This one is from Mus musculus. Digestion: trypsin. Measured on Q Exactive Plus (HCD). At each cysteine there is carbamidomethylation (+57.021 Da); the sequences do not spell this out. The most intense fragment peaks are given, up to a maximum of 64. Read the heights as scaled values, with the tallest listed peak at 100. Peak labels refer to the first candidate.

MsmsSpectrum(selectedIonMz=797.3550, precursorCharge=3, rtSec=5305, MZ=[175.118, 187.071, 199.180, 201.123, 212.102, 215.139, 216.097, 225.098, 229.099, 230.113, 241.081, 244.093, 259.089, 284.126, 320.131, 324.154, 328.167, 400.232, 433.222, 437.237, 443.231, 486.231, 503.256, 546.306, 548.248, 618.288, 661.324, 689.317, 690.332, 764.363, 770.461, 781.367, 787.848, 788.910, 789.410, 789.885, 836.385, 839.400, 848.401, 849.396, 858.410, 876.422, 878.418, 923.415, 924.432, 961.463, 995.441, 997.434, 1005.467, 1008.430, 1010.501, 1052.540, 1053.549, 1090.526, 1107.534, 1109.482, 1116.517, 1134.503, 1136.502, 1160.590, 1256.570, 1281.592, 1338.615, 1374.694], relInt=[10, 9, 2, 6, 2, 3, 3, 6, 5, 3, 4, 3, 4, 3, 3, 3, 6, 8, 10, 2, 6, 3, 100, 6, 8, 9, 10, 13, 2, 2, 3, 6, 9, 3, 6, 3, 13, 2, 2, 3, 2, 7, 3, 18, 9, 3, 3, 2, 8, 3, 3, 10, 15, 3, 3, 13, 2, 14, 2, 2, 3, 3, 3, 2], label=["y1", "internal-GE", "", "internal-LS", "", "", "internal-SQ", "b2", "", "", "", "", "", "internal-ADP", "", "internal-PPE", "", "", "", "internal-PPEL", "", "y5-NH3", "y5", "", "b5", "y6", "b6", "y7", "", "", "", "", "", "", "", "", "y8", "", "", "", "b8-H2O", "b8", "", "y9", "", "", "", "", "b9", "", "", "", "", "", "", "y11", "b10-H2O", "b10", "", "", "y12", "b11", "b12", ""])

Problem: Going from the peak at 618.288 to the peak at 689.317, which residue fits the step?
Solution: The residue matching the gap of 71.029 is alanine (A), residue mass 71.037.

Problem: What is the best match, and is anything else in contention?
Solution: HSPPELSQEEFGESFADPGSSR
Confidence: 0.99

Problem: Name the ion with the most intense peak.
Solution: The peak at m/z 503.256 is y5: the last 5 residues (PGSSR), charge 1+.

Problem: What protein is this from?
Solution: Protein transport protein Sec16A (Sec16a, E9QAT4), residues 2057 to 2078.

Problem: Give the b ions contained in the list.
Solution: b2, b5, b6, b8, b9, b10, b11 and b12.

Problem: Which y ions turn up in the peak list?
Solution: y1, y5, y6, y7, y8, y9, y11 and y12.